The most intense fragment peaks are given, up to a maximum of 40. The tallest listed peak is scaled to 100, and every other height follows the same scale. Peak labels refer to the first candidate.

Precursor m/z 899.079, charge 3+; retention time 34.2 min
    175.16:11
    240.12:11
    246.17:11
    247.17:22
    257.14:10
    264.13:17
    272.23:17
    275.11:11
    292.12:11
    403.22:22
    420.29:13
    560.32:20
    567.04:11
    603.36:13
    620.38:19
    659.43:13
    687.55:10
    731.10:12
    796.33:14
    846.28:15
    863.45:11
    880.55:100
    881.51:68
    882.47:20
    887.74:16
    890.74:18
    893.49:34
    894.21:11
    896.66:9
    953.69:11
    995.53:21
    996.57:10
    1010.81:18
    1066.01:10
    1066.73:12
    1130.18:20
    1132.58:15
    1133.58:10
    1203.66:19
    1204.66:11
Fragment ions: y1 +R (175.16), y5 (620.38), y7 +PY (880.55), y8 +D (995.53), y9 +H (1132.58), y9(2+) (567.04), y10 +A (1203.66), y12(2+) +GI (687.55), y13(2+) +S (731.10), y15(2+) +TE (846.28), y16(2+) +T (896.66), y17(2+) +N (953.69), y18(2+) +N (1010.81), b2 +QY (292.12), b3 +Q (420.29), y5-NH3 (603.36), y7-NH3 (863.45), b3-NH3 (403.22), a2 (264.13), parent-H2O(3+) (893.49), y7 13C (881.51), y8 13C (996.57), y9 13C (1133.58), y10 13C (1204.66)
Candidates: {"QYQQQNNTTESGIAHDPYPNAYR": 0.99}
Modifications: none | Cleavages seen: 14 of 22 | From protein: Ubiquitin-like domain-containing protein (Tb09.160.0370, Q38G04) | Position in protein: 294-316 | Protein's organism: Trypanosoma brucei | Observed mass: 2694.215 Da | Order taken from the database: Q1-Y2, T9-E10, G12-I13, P17-Y18, P19-Y22

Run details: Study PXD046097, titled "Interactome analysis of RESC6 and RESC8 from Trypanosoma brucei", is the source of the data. Organism of origin: Trypanosoma brucei. Biotin labelling (100 µM, 20 min), mitochondrial isolation, streptavidin bead pulldown, SDS-aided on-bead precipitation and trypsin digestion; nano-LC on a 65 cm CSH C18 column, Orbitrap Fusion Lumos, DDA with HCD and ion trap MS2. The sample was digested using trypsin. Run on Orbitrap Fusion Lumos, fragmented with HCD. MS2 resolution: low (0.5 m/z tolerance).